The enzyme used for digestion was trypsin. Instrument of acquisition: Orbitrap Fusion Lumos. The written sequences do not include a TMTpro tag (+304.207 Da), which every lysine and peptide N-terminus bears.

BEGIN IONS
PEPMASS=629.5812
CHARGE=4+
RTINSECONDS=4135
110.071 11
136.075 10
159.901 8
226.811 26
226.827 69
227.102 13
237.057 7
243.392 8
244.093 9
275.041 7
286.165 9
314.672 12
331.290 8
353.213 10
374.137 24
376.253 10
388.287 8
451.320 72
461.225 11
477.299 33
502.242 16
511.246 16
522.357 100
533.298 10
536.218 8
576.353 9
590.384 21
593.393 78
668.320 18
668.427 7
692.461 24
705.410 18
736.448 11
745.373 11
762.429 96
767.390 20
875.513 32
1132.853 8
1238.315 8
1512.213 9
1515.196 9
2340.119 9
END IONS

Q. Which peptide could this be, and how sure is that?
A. ATIDGLENMNSPEM[Oxidation]VAAK - 90% / ATIDGLENM[Oxidation]NSPEMVAAK - 10%

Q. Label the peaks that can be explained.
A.
451.320 → y1
522.357 → y2
593.393 → y3
692.461 → y4
533.298 → y7^2
376.253 → b1
477.299 → b2
590.384 → b3
705.410 → b4
762.429 → b5
875.513 → b6
227.102 → int(PE)
244.093 → int(EN)
374.137 → int(PEM[Oxidation])

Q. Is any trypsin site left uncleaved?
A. No missed sites.

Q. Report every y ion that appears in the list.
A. y1, y2, y3, y4 and y7.